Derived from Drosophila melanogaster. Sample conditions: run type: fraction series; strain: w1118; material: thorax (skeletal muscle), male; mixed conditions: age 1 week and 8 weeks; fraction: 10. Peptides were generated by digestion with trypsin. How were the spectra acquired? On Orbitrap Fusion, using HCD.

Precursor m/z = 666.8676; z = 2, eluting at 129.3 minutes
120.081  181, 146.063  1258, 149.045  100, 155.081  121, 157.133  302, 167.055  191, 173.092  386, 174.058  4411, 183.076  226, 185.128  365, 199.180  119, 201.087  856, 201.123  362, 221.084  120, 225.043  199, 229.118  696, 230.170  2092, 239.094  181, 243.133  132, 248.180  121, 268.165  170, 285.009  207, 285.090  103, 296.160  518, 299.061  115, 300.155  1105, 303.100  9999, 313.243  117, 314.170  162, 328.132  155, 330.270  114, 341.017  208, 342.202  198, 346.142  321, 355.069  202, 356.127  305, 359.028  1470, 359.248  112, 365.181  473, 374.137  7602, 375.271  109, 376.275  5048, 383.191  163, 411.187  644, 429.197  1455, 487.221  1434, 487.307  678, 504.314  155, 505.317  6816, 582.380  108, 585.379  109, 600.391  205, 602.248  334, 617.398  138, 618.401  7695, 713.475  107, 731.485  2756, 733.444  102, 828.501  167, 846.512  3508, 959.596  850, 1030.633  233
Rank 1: [Acetyl]-MEALDILEK[TMT6plex]
Certainty: 0.99
Modifications: acetylation on the N-terminus and a TMT 6/10/11-plex tag on K9
Chemical formula: C56[13C]4H102N11[15N]O19S
Calculated monoisotopic mass: 1331.7209 Da
Backbone bonds with an ion: 8 of 8
Measured neutral mass: 1331.721 Da
Order taken from the database: none
What each peak is: a1+ (146.063), int(AL-CO) (157.133), int(EA-CO) (173.092), b1+ (174.058), int(EA-H2O) (183.076), int(AL) (185.128), int(EA) (201.087), int(LD-CO) (201.123), int(LD) (229.118), whole tag (230.170), int(LE) (243.133), b2-H2O+ (285.090), int(EAL-H2O) (296.160), int(ALD) (300.155), b2+ (303.100), int(EAL) (314.170), int(LDI) (342.202), a3+ (346.142), b3-H2O+ (356.127), y1-NH3+ (359.248), b3+ (374.137), y1+ (376.275), int(EALD) (429.197), b4+ (487.221), y2-H2O+ (487.307), y2+ (505.317), y3-H2O+ (600.391), b5+ (602.248), y3+ (618.401), y4-H2O+ (713.475), y4+ (731.485), y5-H2O+ (828.501), y5+ (846.512), y6+ (959.596), y7+ (1030.633)